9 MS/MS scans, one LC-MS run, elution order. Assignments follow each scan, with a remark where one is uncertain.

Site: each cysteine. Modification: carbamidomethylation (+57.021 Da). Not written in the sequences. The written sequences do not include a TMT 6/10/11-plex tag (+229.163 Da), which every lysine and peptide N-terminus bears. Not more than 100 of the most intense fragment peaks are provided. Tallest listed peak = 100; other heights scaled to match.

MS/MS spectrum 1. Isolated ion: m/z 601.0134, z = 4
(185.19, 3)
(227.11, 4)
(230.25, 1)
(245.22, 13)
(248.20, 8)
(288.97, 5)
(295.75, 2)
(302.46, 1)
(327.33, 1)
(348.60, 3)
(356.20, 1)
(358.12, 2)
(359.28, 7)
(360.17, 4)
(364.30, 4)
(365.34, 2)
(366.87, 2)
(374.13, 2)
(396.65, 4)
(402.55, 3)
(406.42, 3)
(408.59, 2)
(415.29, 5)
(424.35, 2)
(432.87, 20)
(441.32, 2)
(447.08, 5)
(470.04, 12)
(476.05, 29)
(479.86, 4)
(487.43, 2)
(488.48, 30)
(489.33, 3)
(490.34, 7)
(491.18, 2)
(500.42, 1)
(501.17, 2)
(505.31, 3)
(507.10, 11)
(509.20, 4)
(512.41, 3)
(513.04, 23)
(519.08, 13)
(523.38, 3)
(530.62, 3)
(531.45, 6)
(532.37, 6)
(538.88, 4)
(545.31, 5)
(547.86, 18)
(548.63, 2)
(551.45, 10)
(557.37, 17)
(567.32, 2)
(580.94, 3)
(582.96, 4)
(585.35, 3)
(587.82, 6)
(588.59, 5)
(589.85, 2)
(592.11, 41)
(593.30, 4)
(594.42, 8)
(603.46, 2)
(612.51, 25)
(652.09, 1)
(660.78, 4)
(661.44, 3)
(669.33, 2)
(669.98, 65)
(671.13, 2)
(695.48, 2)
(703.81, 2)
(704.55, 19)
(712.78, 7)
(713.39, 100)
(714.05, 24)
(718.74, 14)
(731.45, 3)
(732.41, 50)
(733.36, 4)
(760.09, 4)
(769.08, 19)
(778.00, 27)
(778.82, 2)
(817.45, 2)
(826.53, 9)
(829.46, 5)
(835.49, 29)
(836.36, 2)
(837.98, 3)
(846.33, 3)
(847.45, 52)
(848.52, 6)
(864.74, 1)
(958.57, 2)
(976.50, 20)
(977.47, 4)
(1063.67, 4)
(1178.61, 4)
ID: VCDEDQSNCTVPTYPACR [very high]
Ion assignments: y7^2 = 432.87 | y11^2 = 669.98 | y12^2 = 713.39 | b2^2 = 245.22 | b6 = 976.50 | y7-17 = 847.45 | y12-18^2 = 704.55 | b6 13C = 977.47

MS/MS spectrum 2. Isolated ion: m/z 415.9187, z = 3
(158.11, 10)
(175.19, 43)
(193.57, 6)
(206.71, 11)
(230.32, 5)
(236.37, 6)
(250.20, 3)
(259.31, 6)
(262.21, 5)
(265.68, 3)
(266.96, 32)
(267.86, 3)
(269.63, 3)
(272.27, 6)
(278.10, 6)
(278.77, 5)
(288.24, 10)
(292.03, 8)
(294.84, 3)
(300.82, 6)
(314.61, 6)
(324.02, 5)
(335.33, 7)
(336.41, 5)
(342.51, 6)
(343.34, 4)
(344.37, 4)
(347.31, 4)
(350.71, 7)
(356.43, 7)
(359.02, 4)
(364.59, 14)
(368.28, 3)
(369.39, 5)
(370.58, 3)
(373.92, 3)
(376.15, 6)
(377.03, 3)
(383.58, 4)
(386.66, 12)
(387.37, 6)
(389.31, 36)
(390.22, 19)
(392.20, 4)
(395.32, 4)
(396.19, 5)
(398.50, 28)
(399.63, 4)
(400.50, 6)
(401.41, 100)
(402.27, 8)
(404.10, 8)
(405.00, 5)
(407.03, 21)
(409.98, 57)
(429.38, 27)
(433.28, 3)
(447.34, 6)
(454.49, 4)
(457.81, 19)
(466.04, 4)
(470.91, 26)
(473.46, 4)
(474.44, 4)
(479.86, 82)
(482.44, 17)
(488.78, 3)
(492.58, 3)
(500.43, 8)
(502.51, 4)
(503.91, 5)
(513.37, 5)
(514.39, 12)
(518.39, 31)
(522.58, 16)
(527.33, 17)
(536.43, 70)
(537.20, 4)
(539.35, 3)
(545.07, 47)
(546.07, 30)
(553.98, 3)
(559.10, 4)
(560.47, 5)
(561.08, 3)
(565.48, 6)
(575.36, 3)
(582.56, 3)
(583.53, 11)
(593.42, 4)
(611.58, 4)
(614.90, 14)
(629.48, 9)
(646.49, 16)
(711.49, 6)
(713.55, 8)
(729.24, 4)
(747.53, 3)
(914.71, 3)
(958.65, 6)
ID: RITQETIR [very high]
Ion assignments: y1 = 175.19 | y2 = 288.24 | y3 = 389.31 | y4 = 518.39 | y5 = 646.49 | y6 = 747.53 | b5^2 = 429.38 | b6 = 958.65 | b6^2 = 479.86 | b7^2 = 536.43 | y1-17 = 158.11 | b2-17 = 482.44 | b3-17 = 583.53 | b6-18^2 = 470.91 | b7-18^2 = 527.33 | parent-18^3 = 409.98

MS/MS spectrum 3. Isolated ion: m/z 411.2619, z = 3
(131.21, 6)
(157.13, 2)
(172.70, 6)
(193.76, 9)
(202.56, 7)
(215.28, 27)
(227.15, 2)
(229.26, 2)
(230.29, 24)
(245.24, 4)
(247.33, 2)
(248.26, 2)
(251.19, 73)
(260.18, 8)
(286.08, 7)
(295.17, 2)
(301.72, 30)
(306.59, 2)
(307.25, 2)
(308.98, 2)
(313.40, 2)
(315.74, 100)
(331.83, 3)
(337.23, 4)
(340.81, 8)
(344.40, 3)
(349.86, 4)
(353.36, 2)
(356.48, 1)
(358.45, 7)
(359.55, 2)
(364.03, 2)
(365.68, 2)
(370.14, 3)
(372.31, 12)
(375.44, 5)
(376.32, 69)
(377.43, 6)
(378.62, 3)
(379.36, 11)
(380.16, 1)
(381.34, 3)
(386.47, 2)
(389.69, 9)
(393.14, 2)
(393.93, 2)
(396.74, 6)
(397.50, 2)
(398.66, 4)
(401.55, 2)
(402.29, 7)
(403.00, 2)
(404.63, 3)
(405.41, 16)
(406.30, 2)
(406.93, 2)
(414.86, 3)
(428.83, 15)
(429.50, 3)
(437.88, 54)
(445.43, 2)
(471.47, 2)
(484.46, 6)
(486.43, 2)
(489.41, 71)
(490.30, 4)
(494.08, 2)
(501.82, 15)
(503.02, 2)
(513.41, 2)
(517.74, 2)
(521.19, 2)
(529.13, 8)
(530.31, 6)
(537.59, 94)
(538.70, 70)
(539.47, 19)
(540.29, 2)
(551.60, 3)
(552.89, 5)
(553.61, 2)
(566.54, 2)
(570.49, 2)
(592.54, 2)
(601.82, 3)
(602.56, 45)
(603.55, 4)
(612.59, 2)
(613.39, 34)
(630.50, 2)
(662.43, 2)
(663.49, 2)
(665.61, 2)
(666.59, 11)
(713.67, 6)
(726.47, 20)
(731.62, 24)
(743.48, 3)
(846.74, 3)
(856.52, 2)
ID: QAVTNLK [low]; else NTQGILK [very low]
Another sequence also explains some of the peaks.
Ion assignments for the leading candidate: y1 = 376.32 | y2 = 489.41 | y5^2 = 402.29 | y6^2 = 437.88 | b2^2 = 215.28 | b5 = 743.48 | b5^2 = 372.31 | b5-17 = 726.47 | b6^2 or y6-18^2 = 428.83 | parent-18^3 = 405.41 | y1 13C = 377.43 | y2 13C = 490.30

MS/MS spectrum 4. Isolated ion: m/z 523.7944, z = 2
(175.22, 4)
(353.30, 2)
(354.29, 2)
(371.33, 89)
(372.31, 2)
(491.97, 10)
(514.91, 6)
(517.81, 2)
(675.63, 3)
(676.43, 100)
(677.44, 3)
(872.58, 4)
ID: TMVDPVR [high]
Ion assignments: y1 = 175.22 | y3 = 371.33 | b4 = 676.43 | b6 = 872.58 | y3-18 = 353.30 | parent-18^2 = 514.91 | y3 13C = 372.31 | b4 13C = 677.44

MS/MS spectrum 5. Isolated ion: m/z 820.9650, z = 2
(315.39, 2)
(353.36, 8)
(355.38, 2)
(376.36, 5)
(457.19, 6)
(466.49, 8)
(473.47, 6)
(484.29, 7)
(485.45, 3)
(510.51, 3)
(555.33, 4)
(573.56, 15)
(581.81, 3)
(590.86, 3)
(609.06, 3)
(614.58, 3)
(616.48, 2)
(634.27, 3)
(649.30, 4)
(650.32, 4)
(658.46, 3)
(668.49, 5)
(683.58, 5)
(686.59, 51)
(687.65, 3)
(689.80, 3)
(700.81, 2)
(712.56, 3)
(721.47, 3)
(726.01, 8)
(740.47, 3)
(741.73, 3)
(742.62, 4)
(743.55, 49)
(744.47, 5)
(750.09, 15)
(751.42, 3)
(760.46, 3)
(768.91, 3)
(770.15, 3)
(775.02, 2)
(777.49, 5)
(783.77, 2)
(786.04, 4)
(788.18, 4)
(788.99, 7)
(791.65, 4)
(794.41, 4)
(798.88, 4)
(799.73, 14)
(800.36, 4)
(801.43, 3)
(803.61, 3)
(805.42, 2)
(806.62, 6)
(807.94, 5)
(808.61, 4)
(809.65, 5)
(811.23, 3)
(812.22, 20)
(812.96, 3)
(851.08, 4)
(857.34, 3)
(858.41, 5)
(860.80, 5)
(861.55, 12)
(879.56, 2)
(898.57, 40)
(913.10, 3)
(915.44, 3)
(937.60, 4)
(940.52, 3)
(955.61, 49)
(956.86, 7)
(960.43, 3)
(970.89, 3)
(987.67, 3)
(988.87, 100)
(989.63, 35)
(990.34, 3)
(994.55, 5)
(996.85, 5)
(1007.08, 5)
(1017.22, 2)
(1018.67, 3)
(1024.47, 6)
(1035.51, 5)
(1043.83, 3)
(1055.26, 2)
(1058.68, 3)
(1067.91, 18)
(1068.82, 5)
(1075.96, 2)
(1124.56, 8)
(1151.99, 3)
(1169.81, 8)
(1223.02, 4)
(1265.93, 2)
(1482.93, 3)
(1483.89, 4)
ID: no reliable match

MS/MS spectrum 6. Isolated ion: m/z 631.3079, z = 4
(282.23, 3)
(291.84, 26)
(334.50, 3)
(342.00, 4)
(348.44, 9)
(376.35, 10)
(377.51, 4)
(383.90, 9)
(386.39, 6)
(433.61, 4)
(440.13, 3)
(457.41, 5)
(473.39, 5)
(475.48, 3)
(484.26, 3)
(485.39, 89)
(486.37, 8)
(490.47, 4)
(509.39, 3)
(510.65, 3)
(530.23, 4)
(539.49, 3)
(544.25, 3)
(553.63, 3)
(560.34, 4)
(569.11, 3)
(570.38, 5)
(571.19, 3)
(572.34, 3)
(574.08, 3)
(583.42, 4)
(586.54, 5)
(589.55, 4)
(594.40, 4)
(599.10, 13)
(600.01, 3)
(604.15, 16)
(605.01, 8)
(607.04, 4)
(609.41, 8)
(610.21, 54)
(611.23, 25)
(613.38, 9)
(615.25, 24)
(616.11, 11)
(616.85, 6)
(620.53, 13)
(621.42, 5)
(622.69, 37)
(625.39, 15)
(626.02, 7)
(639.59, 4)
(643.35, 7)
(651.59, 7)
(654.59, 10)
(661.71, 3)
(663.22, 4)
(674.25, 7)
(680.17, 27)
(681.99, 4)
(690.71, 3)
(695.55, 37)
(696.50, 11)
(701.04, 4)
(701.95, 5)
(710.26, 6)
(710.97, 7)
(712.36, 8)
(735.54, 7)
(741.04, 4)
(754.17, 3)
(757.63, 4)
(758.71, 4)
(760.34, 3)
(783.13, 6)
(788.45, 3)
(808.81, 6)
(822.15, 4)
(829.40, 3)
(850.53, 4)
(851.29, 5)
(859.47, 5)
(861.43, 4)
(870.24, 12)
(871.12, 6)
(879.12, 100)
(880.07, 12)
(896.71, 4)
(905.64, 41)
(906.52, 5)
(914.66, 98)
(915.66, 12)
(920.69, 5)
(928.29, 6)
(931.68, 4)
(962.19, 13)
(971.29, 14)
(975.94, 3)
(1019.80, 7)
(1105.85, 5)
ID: no peptide assigned

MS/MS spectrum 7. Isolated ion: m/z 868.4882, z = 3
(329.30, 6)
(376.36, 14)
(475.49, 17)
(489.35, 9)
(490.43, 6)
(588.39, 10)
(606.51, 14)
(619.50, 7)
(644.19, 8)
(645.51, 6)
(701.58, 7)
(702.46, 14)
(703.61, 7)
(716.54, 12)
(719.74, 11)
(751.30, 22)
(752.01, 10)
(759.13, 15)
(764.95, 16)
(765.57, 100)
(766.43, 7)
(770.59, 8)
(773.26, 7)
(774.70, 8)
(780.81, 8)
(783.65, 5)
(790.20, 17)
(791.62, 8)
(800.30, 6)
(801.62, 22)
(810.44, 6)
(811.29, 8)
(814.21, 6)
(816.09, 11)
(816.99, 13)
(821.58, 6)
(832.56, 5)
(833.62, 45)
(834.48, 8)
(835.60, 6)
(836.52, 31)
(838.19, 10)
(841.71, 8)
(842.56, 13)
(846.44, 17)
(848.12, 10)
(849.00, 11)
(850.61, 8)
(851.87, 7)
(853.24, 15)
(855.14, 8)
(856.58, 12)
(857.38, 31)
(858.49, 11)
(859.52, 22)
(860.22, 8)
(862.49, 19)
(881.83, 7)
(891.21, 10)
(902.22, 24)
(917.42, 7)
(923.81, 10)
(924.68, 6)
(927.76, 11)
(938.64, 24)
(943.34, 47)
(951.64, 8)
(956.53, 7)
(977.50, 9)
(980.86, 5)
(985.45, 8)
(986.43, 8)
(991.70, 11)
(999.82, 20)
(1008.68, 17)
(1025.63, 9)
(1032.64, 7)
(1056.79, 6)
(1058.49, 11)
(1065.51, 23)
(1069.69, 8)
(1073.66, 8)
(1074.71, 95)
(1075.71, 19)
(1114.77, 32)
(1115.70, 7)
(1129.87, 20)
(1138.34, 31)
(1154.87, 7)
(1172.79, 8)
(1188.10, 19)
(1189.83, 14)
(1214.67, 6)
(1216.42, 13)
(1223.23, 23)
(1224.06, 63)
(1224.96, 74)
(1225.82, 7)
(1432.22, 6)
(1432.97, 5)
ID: VCVNVHSFKPEELMVK [very high]
Ion assignments: y1 = 376.36 | y2 = 475.49 | y3 = 606.51 | y4 = 719.74 | y6 = 977.50 | y7 = 1074.71 | y8^2 = 716.54 | y9^2 = 790.20 | y10^2 = 833.62 | y11^2 = 902.22 | y12^2 = 951.64 | y14^2 = 1058.49 | y15^2 = 1138.34 | b1 = 329.30 | b2 = 489.35 | b3 = 588.39 | b4 = 702.46 | b5 = 801.62 | b6 = 938.64 | b7 = 1025.63 | b8 = 1172.79 | b9^2 = 765.57 | b10^2 = 814.21 | b12^2 = 943.34 | b14^2 = 1065.51 | b15^2 = 1114.77 | y4-18 = 701.58 | b5-18 = 783.65 | b13^2 or y13-18^2 = 999.82 | y13^2 or b7-17 = 1008.68 | b4 13C = 703.61 | y7 13C = 1075.71

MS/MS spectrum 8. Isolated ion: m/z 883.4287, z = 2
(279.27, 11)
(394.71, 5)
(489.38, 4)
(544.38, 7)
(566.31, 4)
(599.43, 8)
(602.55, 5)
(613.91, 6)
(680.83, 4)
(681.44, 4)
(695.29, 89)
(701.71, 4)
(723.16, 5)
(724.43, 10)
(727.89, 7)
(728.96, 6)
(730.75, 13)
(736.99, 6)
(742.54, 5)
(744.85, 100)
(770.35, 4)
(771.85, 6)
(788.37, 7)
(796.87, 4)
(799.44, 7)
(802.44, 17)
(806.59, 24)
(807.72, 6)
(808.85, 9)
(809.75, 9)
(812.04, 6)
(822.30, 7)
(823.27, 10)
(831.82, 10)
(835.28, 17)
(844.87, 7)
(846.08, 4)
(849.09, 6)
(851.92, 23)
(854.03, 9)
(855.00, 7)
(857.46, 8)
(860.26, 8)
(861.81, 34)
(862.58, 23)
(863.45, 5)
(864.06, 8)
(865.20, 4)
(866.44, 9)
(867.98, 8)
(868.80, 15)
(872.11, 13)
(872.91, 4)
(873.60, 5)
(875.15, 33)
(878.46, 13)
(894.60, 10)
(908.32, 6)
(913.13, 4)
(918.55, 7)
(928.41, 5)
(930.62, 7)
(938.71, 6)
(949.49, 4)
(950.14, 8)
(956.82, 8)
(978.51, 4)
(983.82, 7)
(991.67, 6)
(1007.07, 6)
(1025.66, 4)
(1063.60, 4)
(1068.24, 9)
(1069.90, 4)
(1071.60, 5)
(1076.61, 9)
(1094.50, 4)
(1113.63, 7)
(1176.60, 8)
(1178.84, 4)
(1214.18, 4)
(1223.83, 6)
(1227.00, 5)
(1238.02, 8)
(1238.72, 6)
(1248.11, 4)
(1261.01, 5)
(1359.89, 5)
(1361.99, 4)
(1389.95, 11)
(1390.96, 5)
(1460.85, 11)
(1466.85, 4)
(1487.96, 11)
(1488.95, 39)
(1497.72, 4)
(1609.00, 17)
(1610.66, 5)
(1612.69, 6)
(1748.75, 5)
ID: unknown

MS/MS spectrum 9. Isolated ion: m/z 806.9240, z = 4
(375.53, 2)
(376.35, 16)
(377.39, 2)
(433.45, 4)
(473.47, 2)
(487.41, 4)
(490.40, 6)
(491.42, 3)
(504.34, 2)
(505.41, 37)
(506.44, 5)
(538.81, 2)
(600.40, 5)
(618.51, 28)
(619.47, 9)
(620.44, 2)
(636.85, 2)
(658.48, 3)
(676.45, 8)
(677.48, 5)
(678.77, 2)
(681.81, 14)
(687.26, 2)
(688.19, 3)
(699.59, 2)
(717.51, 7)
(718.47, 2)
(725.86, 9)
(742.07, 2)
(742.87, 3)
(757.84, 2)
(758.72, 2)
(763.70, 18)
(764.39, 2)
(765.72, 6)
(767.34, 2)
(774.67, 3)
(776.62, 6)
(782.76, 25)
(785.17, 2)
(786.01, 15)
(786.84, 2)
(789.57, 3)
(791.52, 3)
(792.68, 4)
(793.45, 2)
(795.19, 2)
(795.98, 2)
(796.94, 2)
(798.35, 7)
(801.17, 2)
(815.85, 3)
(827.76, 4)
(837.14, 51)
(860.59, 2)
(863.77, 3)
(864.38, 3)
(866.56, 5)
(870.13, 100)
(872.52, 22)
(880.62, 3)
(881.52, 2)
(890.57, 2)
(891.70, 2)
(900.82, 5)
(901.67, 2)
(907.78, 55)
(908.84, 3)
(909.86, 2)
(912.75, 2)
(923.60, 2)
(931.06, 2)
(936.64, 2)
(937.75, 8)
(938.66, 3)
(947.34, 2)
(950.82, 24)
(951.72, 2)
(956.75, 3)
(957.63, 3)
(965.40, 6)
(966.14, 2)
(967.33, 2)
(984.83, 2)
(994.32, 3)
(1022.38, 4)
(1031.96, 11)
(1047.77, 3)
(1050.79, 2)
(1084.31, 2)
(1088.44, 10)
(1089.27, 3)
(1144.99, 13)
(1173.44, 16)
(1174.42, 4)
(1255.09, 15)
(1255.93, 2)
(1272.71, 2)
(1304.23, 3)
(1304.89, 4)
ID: DSM(+15.99)IVVWERPASDGGSEILGYVLEK [very high]
Ion assignments: y1 = 376.35 | y2 = 505.41 | y3 = 618.51 | y4 = 717.51 | y5 = 880.62 | y6 = 937.75 | y7 = 1050.79 | b5 = 791.52 | b6 = 890.57 | b13^2 = 866.56 | b17^2 = 1031.96 | b18^2 = 1088.44 | b19^2 = 1144.99 | b20^2 = 1173.44 | b21^2 = 1255.09 | b22^2 = 1304.23 | y2-18 = 487.41 | b6-18 = 872.52 | y1 13C = 377.39 | y2 13C = 506.44 | y3 13C = 619.47 | y4 13C = 718.47 | y5 13C = 881.52 | y6 13C = 938.66

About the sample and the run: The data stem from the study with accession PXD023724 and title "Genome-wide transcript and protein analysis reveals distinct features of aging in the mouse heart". The sample was sourced from Mus musculus. Conditions of this sample: strain: Diversity Outbred; material: heart; mixed in run: 10 mice of ages 6, 12 and 18 months, both sexes. The digest was prepared with trypsin. MS/MS on Orbitrap Fusion, fragmentation by CID. MS2 resolution: low (0.5 m/z tolerance).